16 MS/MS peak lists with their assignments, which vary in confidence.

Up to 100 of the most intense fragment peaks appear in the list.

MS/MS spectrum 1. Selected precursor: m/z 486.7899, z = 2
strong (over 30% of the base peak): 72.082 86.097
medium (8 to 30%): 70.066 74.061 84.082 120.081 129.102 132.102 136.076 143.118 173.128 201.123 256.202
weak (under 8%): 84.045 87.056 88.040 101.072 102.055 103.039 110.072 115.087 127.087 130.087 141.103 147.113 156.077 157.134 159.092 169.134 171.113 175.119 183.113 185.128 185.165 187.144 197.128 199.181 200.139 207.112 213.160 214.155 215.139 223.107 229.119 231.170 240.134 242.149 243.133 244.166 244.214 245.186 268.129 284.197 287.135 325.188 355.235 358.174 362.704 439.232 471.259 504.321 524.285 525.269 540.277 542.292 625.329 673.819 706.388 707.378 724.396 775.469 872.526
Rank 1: LATNAAVTVL [70%]; else something unlisted [30%]
Peak labels: Imm-L/I = 86.097 | Imm-V = 72.082 | y1 = 132.102 | int AV-CO = 143.118 | int VT = 201.123 | Imm-T = 74.061 | int VT-CO = 173.128 | y2 = 231.170 | int AAV = 242.149 | a2 = 157.134 | b2 = 185.128 | b6 = 542.292 | int VT-H2O = 183.113 | int ATNA = 358.174 | b8-H2O = 724.396 | b5 = 471.259 | int AV = 171.113 | b6-NH3 = 525.269 | b6-H2O = 524.285 | int ATN = 287.135 | Imm-N = 87.056 | y2-H2O = 213.160

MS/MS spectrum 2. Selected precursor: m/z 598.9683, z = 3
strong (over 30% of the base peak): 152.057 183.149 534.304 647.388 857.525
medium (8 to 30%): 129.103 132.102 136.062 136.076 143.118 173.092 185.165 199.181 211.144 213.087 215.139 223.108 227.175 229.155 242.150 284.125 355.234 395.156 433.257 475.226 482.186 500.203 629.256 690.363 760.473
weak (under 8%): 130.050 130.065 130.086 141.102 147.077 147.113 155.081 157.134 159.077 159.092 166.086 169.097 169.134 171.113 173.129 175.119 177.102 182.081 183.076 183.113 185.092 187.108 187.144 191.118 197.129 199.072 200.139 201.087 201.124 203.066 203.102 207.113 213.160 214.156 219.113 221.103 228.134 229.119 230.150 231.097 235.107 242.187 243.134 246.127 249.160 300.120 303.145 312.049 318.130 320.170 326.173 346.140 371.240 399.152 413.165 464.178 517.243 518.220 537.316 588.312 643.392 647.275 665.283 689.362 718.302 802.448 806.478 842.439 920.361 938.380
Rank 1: EATESFASDPILYRPV [99%]
Chemical formula: C81H123N19O27
Backbone bonds with an ion: 8 of 15
Species: Mus musculus
Peak labels: y5 = 647.388 | y7 = 857.525 | y4 = 534.304 | Imm-Y = 136.076 | y6 = 760.473 | y2 = 215.139 | a2 = 173.092 | b5-H2O = 500.203 | int LYR = 433.257 | b3-H2O = 284.125 | y3 = 371.240 | y2-H2O = 197.129 | b2 = 201.087 | b4-H2O = 413.165 | b2-H2O = 183.076 | int SDP = 300.120 | b7-H2O = 718.302 | int PILYR = 643.392 | b9-H2O = 920.361 | int DPI = 326.173 | b6 = 665.283 | int TES = 318.130 | b9 = 938.380

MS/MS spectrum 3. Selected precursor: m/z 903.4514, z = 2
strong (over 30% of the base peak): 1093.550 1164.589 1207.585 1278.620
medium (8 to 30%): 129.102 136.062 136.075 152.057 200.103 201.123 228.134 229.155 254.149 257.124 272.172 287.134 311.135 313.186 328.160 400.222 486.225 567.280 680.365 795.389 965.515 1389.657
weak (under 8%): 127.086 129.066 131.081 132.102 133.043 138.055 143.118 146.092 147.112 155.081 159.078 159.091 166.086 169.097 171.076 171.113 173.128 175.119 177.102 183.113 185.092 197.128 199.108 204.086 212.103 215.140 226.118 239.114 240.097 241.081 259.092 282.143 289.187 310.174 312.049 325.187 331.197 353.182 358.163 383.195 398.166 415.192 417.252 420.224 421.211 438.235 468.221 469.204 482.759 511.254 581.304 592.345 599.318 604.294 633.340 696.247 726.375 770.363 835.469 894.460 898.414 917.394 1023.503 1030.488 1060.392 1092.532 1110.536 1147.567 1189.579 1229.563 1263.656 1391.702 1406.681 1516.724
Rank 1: ISAQQAPSEVDLEQYK [99%]
Chemical formula: C78H124N20O29
Backbone bonds with an ion: 13 of 15
Species: Mus musculus
Peak labels: y10 = 1207.585 | y11 = 1278.620 | b2 = 201.123 | Imm-Y = 136.075 | y12-NH3 = 1389.657 | y5 = 680.365 | int SAQ = 287.134 | y1-H2O = 129.102 | y6 = 795.389 | b3-H2O = 254.149 | int AQQ = 328.160 | b4 = 400.222 | y4 = 567.280 | int SAQQ = 415.192 | y10 2+ = 604.294 | y7 = 894.460 | b2-H2O = 183.113 | a2 = 173.128 | y12 = 1406.681 | y3 = 438.235 | y2 = 310.174 | b6 = 599.318 | y1 = 147.112 | y9 = 1110.536 | y3-H2O = 420.224 | int DLE = 358.163 | y10-H2O = 1189.579 | y13-H2O = 1516.724 | y3-NH3 = 421.211 | y8 = 1023.503 | y9-H2O = 1092.532 | b5-NH3 = 511.254 | b6-H2O = 581.304 | b4-NH3 = 383.195

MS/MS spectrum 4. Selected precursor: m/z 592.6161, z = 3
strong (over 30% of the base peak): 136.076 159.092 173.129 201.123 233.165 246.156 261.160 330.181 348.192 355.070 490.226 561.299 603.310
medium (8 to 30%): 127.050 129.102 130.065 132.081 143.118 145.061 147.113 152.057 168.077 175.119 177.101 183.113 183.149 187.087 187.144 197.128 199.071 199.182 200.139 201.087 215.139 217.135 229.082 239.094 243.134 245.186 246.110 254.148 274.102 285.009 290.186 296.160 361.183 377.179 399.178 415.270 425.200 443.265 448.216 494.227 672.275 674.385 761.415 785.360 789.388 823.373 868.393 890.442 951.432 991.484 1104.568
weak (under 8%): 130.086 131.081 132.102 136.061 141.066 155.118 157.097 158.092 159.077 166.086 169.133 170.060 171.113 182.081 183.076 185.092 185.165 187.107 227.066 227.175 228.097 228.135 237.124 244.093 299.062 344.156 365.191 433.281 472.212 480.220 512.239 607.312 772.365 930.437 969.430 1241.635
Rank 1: (cam)-DTFNHLTTWLEDAR [45%]; else DTFNH(cam)LTTWLEDAR [20%]; else D(cam)TFNHLTTWLEDAR [5%]; else something unlisted [30%]
Peak labels for the leading candidate: y2 = 246.156 | Imm-W = 159.092 | y5 = 603.310 | y4 = 490.226 | y1 = 175.119 | y7 = 890.442 | y8 = 991.484 | y6 = 789.388 | y3 = 361.183 | b6 = 785.360 | b5 = 672.275 | int FNH = 399.178 | y9 = 1104.568 | b8 2+ = 494.227 | a1 = 145.061 | a2 = 246.110 | b2 = 274.102 | b7-H2O = 868.393 | y4-H2O = 472.212 | y6-NH3 = 772.365 | y1-NH3 = 158.092 | y10 = 1241.635 | int NHL = 365.191 | y3-NH3 = 344.156

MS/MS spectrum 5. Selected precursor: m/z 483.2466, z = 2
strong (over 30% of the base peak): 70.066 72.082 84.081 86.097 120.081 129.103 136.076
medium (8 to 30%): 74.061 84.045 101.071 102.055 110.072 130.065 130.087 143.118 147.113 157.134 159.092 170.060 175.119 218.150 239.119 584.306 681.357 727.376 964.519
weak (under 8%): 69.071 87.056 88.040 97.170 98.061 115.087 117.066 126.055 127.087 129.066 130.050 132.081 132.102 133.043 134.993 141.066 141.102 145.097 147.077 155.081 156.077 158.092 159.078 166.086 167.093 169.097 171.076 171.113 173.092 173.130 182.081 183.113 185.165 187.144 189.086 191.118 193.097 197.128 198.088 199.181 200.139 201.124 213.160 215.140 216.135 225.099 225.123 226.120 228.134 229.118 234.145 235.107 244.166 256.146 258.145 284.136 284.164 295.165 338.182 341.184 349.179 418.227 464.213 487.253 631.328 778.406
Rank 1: WPPPPGDAK with an M+1 precursor [90%]
Chemical formula: C46H65N11O12
Backbone bonds with an ion: 6 of 8
Species: Mus musculus
Peak labels: Imm-P = 70.066 | y1-H2O = 129.103 | Imm-K-NH3 = 84.081 | y7 = 681.357 | Imm-W = 159.092 | y1 = 147.113 | y6 = 584.306 | y1-NH3 = 130.087 | y2 = 218.150 | a2 = 256.146 | y8 = 778.406 | y2-NH3 = 201.124 | y2-H2O = 200.139 | y5 = 487.253 | Imm-D = 88.040 | b2 = 284.136 | y7 2+ = 341.184 | int PPPGD = 464.213

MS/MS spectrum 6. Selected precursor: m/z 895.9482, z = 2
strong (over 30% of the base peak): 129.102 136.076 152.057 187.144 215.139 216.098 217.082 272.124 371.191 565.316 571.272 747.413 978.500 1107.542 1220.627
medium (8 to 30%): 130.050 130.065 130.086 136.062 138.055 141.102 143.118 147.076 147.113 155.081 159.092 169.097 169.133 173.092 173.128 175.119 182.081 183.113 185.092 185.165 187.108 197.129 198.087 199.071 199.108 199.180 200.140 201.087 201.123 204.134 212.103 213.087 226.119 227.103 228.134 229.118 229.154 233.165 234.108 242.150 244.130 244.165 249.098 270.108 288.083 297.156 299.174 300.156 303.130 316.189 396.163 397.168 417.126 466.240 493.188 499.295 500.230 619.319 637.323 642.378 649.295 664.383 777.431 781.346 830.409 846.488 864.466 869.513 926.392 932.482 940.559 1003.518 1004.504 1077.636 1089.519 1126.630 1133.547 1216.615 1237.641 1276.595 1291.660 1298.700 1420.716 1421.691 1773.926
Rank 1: (cam)-VDVEALENSPGATYIR [70%]; else something unlisted [30%]
Peak labels: a1 = 129.102 | b2 = 272.124 | y10 = 1107.542 | Imm-Y = 136.076 | y9 = 978.500 | b5 = 571.272 | b3 = 371.191 | y11 = 1220.627 | y1 = 175.119 | y7 = 777.431 | b4 = 500.230 | y13 = 1420.716 | y8 = 864.466 | y12 = 1291.660 | int PGA = 226.119 | a2 = 244.130 | y10-H2O = 1089.519 | int VEA = 300.156 | y12-H2O 2+ = 637.323

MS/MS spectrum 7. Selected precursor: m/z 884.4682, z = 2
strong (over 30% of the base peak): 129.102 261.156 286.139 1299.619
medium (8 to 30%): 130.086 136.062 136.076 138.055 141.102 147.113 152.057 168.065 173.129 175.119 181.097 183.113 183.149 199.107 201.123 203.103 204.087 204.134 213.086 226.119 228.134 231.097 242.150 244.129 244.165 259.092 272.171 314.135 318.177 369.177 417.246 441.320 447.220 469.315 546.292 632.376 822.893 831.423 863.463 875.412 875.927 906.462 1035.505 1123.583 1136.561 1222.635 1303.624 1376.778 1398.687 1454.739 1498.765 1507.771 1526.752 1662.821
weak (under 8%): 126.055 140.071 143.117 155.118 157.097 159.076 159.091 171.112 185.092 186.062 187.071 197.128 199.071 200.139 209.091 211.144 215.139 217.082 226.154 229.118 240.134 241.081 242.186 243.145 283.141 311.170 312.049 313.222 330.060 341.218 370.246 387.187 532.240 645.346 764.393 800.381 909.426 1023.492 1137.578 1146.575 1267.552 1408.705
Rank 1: KLGAVYTEGGFVEGVNK [99%]
Chemical formula: C80H126N20O25
Backbone bonds with an ion: 12 of 16
Species: Mus musculus
Peak labels: y1-H2O = 129.102 | y2 = 261.156 | y12 = 1299.619 | int VEG = 286.139 | Imm-Y = 136.076 | y4 = 417.246 | y1 = 147.113 | y15 = 1526.752 | y11 = 1136.561 | y8-H2O = 831.423 | b5 = 469.315 | int LGA = 242.150 | int GAV = 228.134 | y5 = 546.292 | a5 = 441.320 | y9 = 906.462 | y2-NH3 = 244.129 | y1-NH3 = 130.086 | y13 = 1398.687 | b6 = 632.376 | b12 = 1222.635 | b15 = 1507.771 | b11 = 1123.583 | y10 = 1035.505 | b2 = 242.186 | b14 = 1408.705 | y2-H2O = 243.145 | y6 = 645.346 | b4 = 370.246 | int LGAV = 341.218

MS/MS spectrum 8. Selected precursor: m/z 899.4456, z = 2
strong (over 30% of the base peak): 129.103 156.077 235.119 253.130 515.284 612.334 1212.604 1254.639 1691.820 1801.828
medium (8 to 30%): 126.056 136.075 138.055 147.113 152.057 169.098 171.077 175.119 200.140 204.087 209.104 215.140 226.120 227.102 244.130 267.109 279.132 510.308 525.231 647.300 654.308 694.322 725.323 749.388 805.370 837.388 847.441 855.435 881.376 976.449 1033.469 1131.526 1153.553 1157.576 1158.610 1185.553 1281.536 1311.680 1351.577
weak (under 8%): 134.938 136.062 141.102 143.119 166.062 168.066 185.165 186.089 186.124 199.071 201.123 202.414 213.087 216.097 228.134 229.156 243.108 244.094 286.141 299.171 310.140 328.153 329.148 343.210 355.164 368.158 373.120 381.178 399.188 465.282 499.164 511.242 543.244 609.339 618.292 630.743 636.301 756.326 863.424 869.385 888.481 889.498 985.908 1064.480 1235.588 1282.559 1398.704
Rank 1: APETSGPPPVDHPPPSSK with an M+1 precursor [99%]
Chemical formula: C79H121N21O27
Backbone bonds with an ion: 10 of 17
Species: Mus musculus
Peak labels: y6 = 612.334 | y1-H2O = 129.103 | y12 = 1254.639 | y5 = 515.284 | y13 = 1311.680 | y7 = 749.388 | y11 = 1157.576 | b12 = 1185.553 | y1 = 147.113 | b2 = 169.098 | b6-H2O = 525.231 | a2 = 141.102 | y14 = 1398.704 | b4 = 399.188 | y17 2+ = 863.424 | int PET = 328.153 | b6 = 543.244 | b4-H2O = 381.178 | int PET-H2O = 310.140

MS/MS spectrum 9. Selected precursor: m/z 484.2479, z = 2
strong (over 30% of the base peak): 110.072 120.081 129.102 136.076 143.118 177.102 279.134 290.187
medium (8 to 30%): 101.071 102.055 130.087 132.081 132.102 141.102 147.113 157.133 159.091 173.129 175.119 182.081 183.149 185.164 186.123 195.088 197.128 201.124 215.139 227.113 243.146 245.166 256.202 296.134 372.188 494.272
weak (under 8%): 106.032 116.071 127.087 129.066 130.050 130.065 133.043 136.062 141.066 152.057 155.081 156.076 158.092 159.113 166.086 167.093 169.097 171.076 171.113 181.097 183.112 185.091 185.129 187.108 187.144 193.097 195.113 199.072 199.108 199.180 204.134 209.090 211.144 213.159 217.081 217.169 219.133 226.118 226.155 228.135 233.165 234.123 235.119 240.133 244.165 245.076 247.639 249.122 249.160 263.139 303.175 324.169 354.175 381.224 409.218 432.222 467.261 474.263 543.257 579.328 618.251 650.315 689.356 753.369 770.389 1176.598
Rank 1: no reliable match

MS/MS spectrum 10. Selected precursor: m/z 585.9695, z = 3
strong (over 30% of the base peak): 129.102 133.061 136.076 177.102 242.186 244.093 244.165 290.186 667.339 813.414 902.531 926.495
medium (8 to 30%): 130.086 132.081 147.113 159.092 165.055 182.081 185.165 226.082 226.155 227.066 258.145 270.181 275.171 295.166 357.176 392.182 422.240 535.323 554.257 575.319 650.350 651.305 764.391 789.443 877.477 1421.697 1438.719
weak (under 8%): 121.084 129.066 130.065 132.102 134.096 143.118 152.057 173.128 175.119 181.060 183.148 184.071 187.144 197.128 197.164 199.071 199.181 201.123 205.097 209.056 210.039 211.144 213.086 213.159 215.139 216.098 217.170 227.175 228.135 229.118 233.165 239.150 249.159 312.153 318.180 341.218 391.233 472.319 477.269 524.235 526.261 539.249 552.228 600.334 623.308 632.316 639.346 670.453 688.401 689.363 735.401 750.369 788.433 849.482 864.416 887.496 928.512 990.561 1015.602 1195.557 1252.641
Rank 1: (cam)-FLWNNHVVNPSFPK [75%]; else something unlisted [25%]
Peak labels: a1 = 177.102 | a2 = 290.186 | y1-H2O = 129.102 | y2 = 244.165 | y1 = 147.113 | y12 = 1438.719 | Imm-W = 159.092 | y5 = 575.319 | y1-NH3 = 130.086 | y2-H2O = 226.155 | y12-NH3 = 1421.697 | y3 = 391.233 | y7 = 788.433 | b2 = 318.180 | y8 = 887.496 | y11 = 1252.641 | y6 = 689.363 | int WNNH = 552.228 | b1 = 205.097

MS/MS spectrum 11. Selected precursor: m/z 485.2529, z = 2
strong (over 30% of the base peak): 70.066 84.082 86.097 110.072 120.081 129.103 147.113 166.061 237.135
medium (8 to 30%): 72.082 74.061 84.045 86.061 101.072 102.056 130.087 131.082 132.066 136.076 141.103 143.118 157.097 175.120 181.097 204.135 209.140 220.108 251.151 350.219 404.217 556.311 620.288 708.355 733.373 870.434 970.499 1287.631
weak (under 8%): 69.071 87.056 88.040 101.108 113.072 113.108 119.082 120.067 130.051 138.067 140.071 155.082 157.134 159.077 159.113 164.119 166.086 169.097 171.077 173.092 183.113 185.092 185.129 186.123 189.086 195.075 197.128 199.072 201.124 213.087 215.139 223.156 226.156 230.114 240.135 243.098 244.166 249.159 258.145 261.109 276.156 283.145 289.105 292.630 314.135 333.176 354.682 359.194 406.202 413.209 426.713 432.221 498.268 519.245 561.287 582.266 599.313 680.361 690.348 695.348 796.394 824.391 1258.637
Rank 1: VHLTDAE(cam)K [30%]; else VHLTD(cam)AEK [30%]; else something unlisted [40%]
Peak labels for the leading candidate: y1-H2O = 129.103 | Imm-L/I = 86.097 | Imm-K-NH3 = 84.082 | Imm-H = 110.072 | b2 = 237.135 | y1 = 147.113 | y7 = 870.434 | y1-NH3 = 130.087 | Imm-V = 72.082 | y6 = 733.373 | Imm-T = 74.061 | y5 = 620.288 | a2 = 209.140 | b3 = 350.219 | y3 = 404.217 | y2 = 333.176 | Imm-K = 101.108 | y4 = 519.245 | y7-H2O 2+ = 426.713 | Imm-D = 88.040

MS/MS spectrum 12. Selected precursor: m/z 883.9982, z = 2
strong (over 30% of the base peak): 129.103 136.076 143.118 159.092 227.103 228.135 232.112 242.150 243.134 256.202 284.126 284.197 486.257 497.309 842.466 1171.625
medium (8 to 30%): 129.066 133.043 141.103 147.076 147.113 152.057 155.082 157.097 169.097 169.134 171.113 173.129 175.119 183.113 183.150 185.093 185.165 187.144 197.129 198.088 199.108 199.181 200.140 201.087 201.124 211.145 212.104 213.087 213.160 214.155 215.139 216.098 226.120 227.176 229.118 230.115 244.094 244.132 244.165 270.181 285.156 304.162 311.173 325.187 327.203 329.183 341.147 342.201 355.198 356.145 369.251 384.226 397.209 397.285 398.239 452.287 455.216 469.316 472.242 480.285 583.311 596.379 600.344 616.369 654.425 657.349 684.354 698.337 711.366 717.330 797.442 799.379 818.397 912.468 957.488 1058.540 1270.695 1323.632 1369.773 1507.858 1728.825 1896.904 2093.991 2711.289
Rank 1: LGVQVVITDPEKLDQI [99%]
Chemical formula: C79H135N19O26
Backbone bonds with an ion: 9 of 15
Species: Mus musculus
Peak labels: int EKLD = 486.257 | y7 = 842.466 | y2-NH3 = 243.134 | y2-H2O = 242.150 | y10 = 1171.625 | a2 = 143.118 | b5 = 497.309 | y9 = 1058.540 | int GVQ = 285.156 | y11 = 1270.695 | int PEK = 355.198 | b4 = 398.239 | int PEKLD = 583.311 | b3 = 270.181 | int GVQV = 384.226 | b2 = 171.113 | b6 = 596.379 | int VQV = 327.203 | a5 = 469.316 | int PEKLDQ = 711.366 | b5-NH3 = 480.285 | y8 = 957.488 | y5 = 616.369 | y12 = 1369.773

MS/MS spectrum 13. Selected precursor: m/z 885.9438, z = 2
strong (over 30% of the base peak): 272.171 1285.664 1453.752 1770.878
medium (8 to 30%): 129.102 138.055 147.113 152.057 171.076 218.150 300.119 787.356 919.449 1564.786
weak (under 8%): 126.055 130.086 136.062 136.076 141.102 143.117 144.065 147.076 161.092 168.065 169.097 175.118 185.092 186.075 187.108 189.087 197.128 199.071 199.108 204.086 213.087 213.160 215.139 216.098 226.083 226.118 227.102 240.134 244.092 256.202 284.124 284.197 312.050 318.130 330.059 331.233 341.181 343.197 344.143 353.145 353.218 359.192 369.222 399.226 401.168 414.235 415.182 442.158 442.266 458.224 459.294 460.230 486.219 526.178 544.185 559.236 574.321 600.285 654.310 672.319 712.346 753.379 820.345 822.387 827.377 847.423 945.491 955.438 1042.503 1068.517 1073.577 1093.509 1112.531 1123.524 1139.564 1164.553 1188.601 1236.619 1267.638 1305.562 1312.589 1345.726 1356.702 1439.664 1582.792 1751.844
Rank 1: TSEPAPDKEELDQLAK [99%]
Chemical formula: C75H123N19O30
Backbone bonds with an ion: 13 of 15
Species: Mus musculus
Peak labels: precursor = 1770.878 | y13 = 1453.752 | y11 = 1285.664 | y1-H2O = 129.102 | y2 = 218.150 | y1 = 147.113 | b3-H2O = 300.119 | b2-H2O = 171.076 | y14-H2O = 1564.786 | y4 = 459.294 | y14 = 1582.792 | int PDK = 341.181 | y12 = 1356.702 | b2 = 189.087 | y1-NH3 = 130.086 | b12 = 1312.589 | y8 = 945.491 | y3 = 331.233 | b5 = 486.219 | int APD = 284.124 | b3 = 318.130 | b9 = 955.438 | a5 = 458.224 | b4 = 415.182 | a2 = 161.092 | y4-NH3 = 442.266 | y5 = 574.321 | int PDKEEL = 712.346 | y9 = 1073.577 | y10 = 1188.601

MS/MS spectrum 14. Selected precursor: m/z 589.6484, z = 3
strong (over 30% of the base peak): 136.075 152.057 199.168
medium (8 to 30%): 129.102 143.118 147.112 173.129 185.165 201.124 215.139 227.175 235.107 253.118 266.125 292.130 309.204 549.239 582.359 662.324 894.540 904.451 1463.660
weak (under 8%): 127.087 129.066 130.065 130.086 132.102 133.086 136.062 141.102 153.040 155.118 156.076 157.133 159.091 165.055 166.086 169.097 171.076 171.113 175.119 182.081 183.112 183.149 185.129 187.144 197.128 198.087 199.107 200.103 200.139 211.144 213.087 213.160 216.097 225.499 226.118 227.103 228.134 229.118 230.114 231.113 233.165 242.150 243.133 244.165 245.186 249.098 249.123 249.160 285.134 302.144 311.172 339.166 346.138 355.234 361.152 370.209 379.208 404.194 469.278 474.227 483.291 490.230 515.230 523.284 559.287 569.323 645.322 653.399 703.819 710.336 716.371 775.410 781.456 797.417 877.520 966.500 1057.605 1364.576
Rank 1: LLQQVAQIYQSIEFS [99%]
Chemical formula: C81H127N19O25
Backbone bonds with an ion: 9 of 14
Species: Mus musculus
Peak labels: Imm-Y = 136.075 | y2 = 253.118 | b5 = 582.359 | b8 = 894.540 | b2 = 227.175 | y2-H2O = 235.107 | b4 = 483.291 | b7 = 781.456 | b6 = 653.399 | b3 = 355.234 | y6 = 710.336 | b9 = 1057.605 | b8-NH3 = 877.520

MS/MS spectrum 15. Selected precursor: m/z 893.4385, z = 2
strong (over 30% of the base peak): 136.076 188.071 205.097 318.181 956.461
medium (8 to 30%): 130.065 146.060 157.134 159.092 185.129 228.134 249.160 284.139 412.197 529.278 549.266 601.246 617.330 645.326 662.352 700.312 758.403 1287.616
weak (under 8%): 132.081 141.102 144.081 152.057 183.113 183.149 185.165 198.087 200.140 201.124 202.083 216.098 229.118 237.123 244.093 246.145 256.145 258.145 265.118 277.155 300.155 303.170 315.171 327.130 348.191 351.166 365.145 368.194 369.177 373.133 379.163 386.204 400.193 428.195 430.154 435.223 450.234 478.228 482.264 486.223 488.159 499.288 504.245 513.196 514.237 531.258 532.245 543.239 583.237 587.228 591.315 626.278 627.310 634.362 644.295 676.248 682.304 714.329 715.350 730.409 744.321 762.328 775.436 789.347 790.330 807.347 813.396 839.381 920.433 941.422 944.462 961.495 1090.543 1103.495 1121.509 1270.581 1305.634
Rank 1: ALYSNILGEENTYLW [99%]
Chemical formula: C83H120N18O26
Backbone bonds with an ion: 11 of 14
Species: Mus musculus
Peak labels: Imm-Y = 136.076 | y1 = 205.097 | y2 = 318.181 | b6 = 662.352 | Imm-W = 159.092 | b6-NH3 = 645.326 | b2 = 185.129 | a2 = 157.134 | int NI = 228.134 | b12-H2O = 1287.616 | int LY-CO = 249.160 | b5 = 549.266 | b7-NH3 = 758.403 | int LGE = 300.155 | b7 = 775.436 | b12 = 1305.634 | b3 = 348.191 | int LYSN = 478.228 | b5-NH3 = 532.245 | int YSN = 365.145 | int LY = 277.155 | int NT = 216.098 | int TY-CO = 237.123 | b9 = 961.495 | int TY = 265.118 | int SN = 202.083 | int NTY = 379.163 | int NT-H2O = 198.087 | int NI-CO = 200.140 | b5-H2O = 531.258 | b10 = 1090.543 | int GEEN = 430.154 | b4 = 435.223 | int EN = 244.093 | int EEN = 373.133

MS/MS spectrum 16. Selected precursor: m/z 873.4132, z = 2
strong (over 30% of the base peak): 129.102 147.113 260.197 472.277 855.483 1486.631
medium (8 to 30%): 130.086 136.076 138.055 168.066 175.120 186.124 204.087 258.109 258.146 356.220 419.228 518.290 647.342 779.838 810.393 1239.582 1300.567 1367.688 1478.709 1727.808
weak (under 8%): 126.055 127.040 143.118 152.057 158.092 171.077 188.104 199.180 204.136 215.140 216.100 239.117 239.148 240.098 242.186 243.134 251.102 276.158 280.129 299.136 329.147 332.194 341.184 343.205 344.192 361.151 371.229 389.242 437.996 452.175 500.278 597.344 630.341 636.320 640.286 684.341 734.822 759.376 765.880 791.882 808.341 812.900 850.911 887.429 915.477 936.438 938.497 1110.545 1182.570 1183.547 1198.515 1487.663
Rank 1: YSQKED(cam)KYEEEIK [65%]; else YSQKE(cam)DKYEEEIK [5%]; else something unlisted [30%]
Peak labels for the leading candidate: y1-H2O = 129.102 | y1 = 147.113 | b11 = 1486.631 | y2 = 260.197 | Imm-Y = 136.076 | y4 = 518.290 | y10 = 1367.688 | y1-NH3 = 130.086 | y11-NH3 = 1478.709 | y9 = 1239.582 | y6 = 810.393 | y7 = 938.497 | y3-H2O = 371.229 | y3 = 389.242 | b3-H2O = 361.151 | y12 2+ = 791.882 | b11-H2O 2+ = 734.822 | y2-H2O = 242.186 | int SQK = 344.192 | b6 = 808.341 | y10 2+ = 684.341 | b7 = 936.438 | b2 = 251.102 | y8 = 1110.545 | y4-H2O = 500.278

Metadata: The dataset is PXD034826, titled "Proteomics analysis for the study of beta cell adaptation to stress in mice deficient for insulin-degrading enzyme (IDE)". The sample under study is from Mus musculus. The protein sample was treated with trypsin for digestion. Mass spectrometer used: timsTOF. These are deconvoluted peaks, so an ion of higher charge, the precursor included, can appear at its 1+ m/z.